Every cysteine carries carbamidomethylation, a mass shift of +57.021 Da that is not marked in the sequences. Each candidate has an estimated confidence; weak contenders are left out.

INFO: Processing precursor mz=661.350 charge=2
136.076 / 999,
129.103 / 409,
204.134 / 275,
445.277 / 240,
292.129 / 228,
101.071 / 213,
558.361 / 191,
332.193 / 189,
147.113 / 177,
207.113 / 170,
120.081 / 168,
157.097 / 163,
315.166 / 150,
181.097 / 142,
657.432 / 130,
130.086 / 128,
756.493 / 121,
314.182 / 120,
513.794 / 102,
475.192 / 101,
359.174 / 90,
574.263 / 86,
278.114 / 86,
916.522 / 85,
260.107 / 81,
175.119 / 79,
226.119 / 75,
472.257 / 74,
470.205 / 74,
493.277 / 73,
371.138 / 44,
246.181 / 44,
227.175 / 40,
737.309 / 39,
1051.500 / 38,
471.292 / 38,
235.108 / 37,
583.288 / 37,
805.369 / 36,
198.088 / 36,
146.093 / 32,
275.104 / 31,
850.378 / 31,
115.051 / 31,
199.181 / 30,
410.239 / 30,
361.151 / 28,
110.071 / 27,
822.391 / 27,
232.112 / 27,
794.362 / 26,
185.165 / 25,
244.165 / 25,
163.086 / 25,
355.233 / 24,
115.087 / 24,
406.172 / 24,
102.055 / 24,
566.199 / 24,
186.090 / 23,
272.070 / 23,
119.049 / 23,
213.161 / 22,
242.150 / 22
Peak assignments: 136.076 is imm. Y, 129.103 is y1-H2O, 204.134 is y2, 445.277 is y4, 292.129 is internal-YQ, 101.071 is imm. Q, 558.361 is y5, 332.193 is y3, 147.113 is y1, 315.166 is y3-NH3, 657.432 is y6, 130.086 is y1-NH3, 756.493 is y7, 314.182 is y3-H2O, 359.174 is internal-CVV, 278.114 is b2, 916.522 is y8, 260.107 is b2-H2O, 472.257 is internal-CVVL, 227.175 is internal-LL, 115.051 is b1, 199.181 is internal-LL-CO, 185.165 is internal-VL-CO, 355.233 is internal-LLQ, 406.172 is b3, 566.199 is b4, 213.161 is internal-VL, 242.150 is internal-LQ
Candidate: (carb)-AYQCVVLLQGK
Probability correct: 99%
Elemental formula: C58H96N16O17S
Explained intensity: 68%
Protein match: Arginine--tRNA ligase, cytoplasmic (RARS1, P54136)
Neutral mass: 1320.685 Da
Stretches of unproven order: none

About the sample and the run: Origin (species): Homo sapiens. Proteolytic enzyme: trypsin. Ion dissociation was performed by HCD.